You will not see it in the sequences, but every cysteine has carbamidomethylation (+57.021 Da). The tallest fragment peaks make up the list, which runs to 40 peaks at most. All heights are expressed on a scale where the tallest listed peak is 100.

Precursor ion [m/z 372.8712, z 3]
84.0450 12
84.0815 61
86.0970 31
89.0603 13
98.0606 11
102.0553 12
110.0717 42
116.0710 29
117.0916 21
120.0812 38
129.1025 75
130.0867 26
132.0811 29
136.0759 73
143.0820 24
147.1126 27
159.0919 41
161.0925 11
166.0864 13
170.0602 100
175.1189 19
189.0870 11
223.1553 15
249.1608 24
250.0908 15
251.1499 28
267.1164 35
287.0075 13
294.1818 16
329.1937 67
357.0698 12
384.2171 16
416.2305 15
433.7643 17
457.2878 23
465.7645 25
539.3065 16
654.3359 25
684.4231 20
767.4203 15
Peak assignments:
y1 +R	175.1189
y3 +PG	329.1937
y4 +K	457.2878
y6 +NI	684.4231
y7^2 +M(ox)	416.2305
y8^2 +V	465.7645
y8-64^2	433.7643
immonium K-17	84.0815
immonium L/I	86.0970
immonium W	159.0919
Potential peptides:
1. WVM(ox)NIKPGR: high
Molecular formula: C50H81N15O12S
Monoisotopic mass: 1115.5910 Da
Intensity explained: 29%
Backbone bonds with an ion: 6 of 8
Protein: Large ribosomal subunit protein uL16 (rplP, P56041)
Position in protein: 93-101
Neutral mass: 1115.592 Da
Order not shown by the fragments: N4-I5, P7-G8

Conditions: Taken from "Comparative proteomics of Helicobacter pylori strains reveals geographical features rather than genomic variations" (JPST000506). The sample: organism: Helicobacter pylori. Protease: trypsin.